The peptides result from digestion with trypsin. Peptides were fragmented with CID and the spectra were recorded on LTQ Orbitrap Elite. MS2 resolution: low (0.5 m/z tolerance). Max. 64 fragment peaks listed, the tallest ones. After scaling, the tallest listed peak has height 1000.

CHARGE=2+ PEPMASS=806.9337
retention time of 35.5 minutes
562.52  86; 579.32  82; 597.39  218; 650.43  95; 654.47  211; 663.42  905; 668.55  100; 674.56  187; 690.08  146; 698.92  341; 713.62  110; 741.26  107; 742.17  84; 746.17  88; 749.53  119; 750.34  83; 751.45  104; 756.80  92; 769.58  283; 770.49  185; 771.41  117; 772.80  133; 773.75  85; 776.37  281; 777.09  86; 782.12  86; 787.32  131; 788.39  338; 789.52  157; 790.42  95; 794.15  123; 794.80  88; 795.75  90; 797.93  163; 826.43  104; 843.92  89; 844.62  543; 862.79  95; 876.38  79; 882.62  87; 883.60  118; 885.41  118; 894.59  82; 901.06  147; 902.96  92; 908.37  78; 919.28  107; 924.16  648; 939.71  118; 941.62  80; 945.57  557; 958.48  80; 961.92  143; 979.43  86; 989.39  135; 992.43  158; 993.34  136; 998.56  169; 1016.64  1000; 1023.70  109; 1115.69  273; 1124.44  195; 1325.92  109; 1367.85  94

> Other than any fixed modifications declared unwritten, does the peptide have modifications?
The answer is no.

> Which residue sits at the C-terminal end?
Arginine, i.e. R.

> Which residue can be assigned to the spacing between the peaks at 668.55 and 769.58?
The residue matching the gap of 101.03 is threonine (T), residue mass 101.05.

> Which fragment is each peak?
ion	m/z
b6-H2O	579.32
b6	597.39
b7-H2O	650.43
y13^2	663.42
b7	668.55
y6	674.56
y14^2	698.92
b8-H2O	751.45
b8	769.58
prec-H2O^2	797.93
b9	826.43
y8	844.62
b10	939.71
y9	945.57
y10	1016.64
y11	1115.69
y13	1325.92
b14	1367.85

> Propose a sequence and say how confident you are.
SEAPLVATGIEEAVAR
P(correct): 99%

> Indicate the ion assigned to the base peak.
The peak at m/z 1016.64 belongs to y10, i.e. the last 10 residues (ATGIEEAVAR), charge 1+.

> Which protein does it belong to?
DNA-directed RNA polymerase subunit beta (rpoB, Q4A969, Mesomycoplasma hyopneumoniae), residues 679 to 694.

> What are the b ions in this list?
b6, b7, b8, b9, b10 and b14.

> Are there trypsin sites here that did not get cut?
The peptide contains none.